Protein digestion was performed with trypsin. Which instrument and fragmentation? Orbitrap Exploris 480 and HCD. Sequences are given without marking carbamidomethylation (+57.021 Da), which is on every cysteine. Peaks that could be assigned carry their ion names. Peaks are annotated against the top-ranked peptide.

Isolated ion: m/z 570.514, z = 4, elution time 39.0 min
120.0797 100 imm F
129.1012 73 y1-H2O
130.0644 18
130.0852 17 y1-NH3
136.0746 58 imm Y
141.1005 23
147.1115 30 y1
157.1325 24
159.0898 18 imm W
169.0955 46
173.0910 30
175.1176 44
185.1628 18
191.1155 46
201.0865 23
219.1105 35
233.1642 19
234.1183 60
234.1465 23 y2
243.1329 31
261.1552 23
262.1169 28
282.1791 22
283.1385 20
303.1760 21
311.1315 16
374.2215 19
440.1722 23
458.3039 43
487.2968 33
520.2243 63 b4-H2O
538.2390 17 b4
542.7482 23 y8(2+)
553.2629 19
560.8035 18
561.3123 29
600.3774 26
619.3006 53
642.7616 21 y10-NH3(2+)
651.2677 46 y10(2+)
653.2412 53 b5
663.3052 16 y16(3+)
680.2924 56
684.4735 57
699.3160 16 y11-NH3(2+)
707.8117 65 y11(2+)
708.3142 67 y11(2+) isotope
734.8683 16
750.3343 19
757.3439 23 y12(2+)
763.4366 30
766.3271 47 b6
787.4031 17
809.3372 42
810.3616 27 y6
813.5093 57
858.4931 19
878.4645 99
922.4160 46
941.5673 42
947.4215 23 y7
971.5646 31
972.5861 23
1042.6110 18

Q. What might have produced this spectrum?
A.
1. KYDMDLVLCGHHQDFWSK (prob. 99%)

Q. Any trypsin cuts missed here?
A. Missed cleavage count: 1; located after K1.

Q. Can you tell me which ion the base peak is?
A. m/z 120.0797 is labelled imm F, which refers to the immonium ion of phenylalanine.

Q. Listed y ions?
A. y1, y2, y6, y7, y8, y10, y11, y12 and y16.